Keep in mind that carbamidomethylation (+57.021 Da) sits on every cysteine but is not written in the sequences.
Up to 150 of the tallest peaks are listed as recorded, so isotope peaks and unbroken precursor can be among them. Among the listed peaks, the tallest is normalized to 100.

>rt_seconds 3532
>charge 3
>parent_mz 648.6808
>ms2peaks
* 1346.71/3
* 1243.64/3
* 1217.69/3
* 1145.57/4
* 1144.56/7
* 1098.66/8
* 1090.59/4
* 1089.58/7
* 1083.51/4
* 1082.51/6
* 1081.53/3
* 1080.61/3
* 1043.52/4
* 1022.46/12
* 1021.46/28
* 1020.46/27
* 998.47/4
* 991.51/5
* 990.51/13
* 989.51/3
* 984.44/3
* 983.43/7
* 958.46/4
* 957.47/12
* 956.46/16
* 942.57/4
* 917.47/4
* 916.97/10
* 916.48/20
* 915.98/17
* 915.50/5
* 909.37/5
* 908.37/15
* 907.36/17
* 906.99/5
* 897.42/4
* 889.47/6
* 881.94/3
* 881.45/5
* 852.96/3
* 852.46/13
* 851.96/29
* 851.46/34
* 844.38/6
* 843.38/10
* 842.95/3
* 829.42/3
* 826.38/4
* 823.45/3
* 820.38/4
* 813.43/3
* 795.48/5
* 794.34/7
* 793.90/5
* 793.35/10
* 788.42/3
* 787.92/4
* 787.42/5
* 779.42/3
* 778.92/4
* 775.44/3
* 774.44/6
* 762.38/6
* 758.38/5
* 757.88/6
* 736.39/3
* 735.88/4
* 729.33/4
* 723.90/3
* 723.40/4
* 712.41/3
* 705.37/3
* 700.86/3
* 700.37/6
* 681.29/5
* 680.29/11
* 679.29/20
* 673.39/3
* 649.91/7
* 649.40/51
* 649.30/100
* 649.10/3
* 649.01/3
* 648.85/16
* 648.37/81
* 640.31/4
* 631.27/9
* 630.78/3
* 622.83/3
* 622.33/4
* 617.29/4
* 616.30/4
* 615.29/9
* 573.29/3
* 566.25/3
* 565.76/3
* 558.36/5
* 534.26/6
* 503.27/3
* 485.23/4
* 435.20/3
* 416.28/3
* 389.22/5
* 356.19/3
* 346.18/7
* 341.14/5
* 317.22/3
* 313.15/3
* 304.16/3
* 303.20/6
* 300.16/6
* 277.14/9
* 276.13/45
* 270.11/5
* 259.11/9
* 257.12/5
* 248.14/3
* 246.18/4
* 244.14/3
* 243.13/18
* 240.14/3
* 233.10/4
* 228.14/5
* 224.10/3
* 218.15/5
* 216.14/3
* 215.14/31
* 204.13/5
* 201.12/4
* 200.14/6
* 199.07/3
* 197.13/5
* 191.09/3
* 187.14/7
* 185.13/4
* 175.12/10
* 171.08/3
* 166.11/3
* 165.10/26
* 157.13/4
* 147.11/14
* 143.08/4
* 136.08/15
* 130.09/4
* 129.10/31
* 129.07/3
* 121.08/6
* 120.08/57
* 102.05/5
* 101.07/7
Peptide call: IEGAQVEKVTDTN[Deamidated]GLAAVK - 0.98
PTMs: deamidation on N13 | Calculated monoisotopic mass: 1943.0211 Da | Error: -0.3 ppm | Matched intensity: 26% | Cleavages seen: 16 of 18 | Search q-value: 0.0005 | Measured neutral mass: 1943.021 Da
Peak annotations: 101.07 is imm Q | 102.05 is imm E | 129.10 is y1-18 | 130.09 is y1-17 | 147.11 is y1 | 215.14 is a2 | 216.14 is a2 13C | 243.13 is b2 | 244.14 is b2 13C | 246.18 is y2 | 257.12 is internal GAQ | 300.16 is b3 | 317.22 is y3 | 558.36 is y6 | 673.39 is y7 | 723.40 is y14^2+ | 723.90 is y14^2+ 13C | 774.44 is y8 | 775.44 is y8 13C | 778.92 is y15-17^2+ | 779.42 is y15-17^2+ 13C | 787.42 is y15^2+ | 851.46 is y17^2+ | 851.96 is y17^2+ 13C | 852.46 is y17^2+ 13C2 | 852.96 is y17^2+ 13C3 | 889.47 is y9 | 915.98 is y18^2+ | 916.48 is y18^2+ 13C | 916.97 is y18^2+ 13C2 | 917.47 is y18^2+ 13C3 | 990.51 is y10 | 991.51 is y10 13C | 1089.58 is y11 | 1090.59 is y11 13C | 1217.69 is y12 | 1346.71 is y13

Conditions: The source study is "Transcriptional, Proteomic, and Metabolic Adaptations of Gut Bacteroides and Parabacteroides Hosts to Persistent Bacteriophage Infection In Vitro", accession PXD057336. Enzymatic digestion was performed using trypsin. Acquisition: HCD on Orbitrap Exploris 480.